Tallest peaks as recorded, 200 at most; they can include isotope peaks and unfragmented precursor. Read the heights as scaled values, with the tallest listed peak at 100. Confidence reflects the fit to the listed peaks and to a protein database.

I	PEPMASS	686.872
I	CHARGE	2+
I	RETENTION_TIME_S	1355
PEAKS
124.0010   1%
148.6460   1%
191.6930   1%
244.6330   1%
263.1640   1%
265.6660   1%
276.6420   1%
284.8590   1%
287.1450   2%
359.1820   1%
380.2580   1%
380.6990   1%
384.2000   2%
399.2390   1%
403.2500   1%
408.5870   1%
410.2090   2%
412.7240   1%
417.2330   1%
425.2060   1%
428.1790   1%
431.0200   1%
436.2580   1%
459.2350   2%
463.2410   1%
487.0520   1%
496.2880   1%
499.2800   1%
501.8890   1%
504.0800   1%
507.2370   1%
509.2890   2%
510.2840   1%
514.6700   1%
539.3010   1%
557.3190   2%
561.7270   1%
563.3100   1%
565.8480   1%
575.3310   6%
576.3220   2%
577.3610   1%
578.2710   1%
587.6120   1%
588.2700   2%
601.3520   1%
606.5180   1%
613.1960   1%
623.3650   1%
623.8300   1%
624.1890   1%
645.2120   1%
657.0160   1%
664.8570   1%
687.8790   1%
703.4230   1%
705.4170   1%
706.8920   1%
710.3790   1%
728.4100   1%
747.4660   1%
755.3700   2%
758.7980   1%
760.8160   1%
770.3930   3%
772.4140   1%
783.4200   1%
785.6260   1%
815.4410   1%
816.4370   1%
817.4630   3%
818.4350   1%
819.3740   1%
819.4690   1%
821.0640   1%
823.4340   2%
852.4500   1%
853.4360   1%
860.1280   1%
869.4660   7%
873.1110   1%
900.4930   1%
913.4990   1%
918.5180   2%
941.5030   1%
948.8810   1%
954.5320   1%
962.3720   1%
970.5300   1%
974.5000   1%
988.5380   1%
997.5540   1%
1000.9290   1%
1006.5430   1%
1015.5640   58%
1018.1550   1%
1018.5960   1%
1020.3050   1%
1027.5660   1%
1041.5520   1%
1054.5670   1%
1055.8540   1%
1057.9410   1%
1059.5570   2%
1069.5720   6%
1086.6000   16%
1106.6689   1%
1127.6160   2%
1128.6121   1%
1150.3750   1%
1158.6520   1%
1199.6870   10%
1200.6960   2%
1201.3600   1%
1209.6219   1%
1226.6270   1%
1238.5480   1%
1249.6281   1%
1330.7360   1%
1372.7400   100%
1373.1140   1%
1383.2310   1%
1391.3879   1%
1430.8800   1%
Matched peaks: b2 287.1450, y9-H2O++ 499.2800, y5-H2O 557.3190, y5 575.3310, y6 703.4230, y7 817.4630, y8-H2O 900.4930, y8 918.5180, y9-H2O 997.5540, y9 1015.5640, y10-NH3 1069.5720, y10 1086.6000, y11 1199.6870, y11 13C 1200.6960, b11-NH3 1209.6219, b11 1226.6270, parent 1372.7400
First choice: (+42.01)-MIAPTNKPTMVK
Probability correct: 0.99
Other candidates: n/a
Formula: C60H105N15O17S2
Cleavages seen: 8 of 11
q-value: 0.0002
Taxon: Phytophthora nicotianae
Precursor neutral mass: 1371.729 Da
Order not shown by the fragments: P8-V11

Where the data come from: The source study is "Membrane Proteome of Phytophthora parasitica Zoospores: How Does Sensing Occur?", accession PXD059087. Sample from Phytophthora nicotianae. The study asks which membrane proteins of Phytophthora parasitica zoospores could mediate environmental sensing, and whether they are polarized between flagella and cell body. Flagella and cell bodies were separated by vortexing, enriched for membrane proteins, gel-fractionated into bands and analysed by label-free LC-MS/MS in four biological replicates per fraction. Conditions of this sample: material: zoospore flagella membrane fraction; time: zoospore stage; medium: V8 liquid medium, then 2% water agar for 7 days, zoospores released in water; extract: membrane-enriched (Mem-PER), SDS-PAGE gel band in-gel tryptic digest. The enzyme used for digestion was trypsin. The instrument was timsTOF Pro.